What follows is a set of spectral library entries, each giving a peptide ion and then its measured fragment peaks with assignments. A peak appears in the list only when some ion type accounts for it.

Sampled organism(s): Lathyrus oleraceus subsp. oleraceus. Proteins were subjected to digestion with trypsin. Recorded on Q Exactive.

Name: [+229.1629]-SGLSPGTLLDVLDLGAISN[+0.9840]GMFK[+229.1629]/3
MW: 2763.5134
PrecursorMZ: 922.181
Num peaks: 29
120.081 7 Imm-F
187.107 5 internal DV-CO
215.103 5 internal DV
229.118 7 internal LD
230.170 29 whole tag
238.119 9 internal PGT-H2O
256.129 6 internal PGT
342.202 9 internal LLD
357.176 5 internal DLGA
374.224 9 b2
376.275 30 y1
487.307 21 b3
523.344 29 y2
546.345 6 a4
556.332 13 b4-H2O
574.340 100 b4
597.324 33 internal PGTLLD
654.386 7 y3
711.406 55 y4
728.413 15 b6
811.451 46 b7-H2O
826.433 22 y5
829.462 49 b7
913.465 37 y6
924.528 47 b8-H2O
942.547 48 b8
1055.635 9 b9
1154.609 7 y9
1170.659 60 b10
Conf.: 99%